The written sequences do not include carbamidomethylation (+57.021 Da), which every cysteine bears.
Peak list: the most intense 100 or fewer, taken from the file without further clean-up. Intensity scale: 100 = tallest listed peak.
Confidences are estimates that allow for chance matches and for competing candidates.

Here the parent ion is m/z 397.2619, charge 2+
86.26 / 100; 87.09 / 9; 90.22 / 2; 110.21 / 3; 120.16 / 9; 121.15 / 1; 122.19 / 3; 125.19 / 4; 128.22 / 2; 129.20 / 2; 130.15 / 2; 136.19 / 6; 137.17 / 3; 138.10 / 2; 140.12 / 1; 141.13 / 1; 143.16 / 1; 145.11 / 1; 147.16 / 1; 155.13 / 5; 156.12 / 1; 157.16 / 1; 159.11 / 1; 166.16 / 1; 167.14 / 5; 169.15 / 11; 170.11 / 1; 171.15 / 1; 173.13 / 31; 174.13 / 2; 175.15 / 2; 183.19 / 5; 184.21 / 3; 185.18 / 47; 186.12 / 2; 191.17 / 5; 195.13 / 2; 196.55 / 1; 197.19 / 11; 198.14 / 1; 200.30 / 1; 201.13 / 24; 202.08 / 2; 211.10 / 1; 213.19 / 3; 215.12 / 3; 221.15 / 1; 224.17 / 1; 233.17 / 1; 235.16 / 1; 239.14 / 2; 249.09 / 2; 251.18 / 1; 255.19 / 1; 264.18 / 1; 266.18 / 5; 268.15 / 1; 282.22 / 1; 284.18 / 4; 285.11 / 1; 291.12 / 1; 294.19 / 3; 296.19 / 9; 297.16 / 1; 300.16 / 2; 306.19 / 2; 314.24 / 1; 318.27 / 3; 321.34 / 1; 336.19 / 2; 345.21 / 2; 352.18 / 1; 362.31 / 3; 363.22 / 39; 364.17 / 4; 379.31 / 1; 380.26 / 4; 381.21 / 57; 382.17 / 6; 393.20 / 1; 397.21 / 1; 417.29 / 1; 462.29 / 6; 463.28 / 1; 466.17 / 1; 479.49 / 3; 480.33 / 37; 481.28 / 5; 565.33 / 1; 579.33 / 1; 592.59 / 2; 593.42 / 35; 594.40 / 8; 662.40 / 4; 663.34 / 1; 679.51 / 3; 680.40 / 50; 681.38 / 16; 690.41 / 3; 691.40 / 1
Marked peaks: y1 +R[Label:13C(6)15N(4)] (185.18) | y2 +V (284.18) | y3 +P (381.21) | y4 +V (480.33) | y5 +I (593.42) | y6 +S (680.40) | b2 +LS (201.13) | y1-H2O (167.14) | y2-H2O (266.18) | y3-H2O (363.22) | y4-H2O (462.29) | y6-H2O (662.40) | b2-H2O (183.19) | b3-H2O (296.19) | a2 (173.13) | y3 M+1 (382.17) | y4 M+1 (481.28) | y5 M+1 (594.40) | y6-H2O M+1 (663.34) | y6 M+1 (681.38)
Match: LSIVPVR[Label:13C(6)15N(4)]
Reliability: near certain
Other candidates: none in contention
Mods: a heavy SILAC label on R7
Bond coverage: 6 of 6
From protein: Small ribosomal subunit protein uS5 (RPS2, P15880)
Organism: Homo sapiens
Observed mass: 792.509 Da

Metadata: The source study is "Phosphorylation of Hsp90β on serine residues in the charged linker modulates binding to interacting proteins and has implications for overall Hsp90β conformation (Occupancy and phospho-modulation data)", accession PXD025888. Material from Homo sapiens was analysed. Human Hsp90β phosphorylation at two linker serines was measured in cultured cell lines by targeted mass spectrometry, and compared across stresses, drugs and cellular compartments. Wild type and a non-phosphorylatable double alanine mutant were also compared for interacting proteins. What were the spectra measured on? Orbitrap Fusion. Fragments were measured at unit resolution, so match them within 0.5 m/z.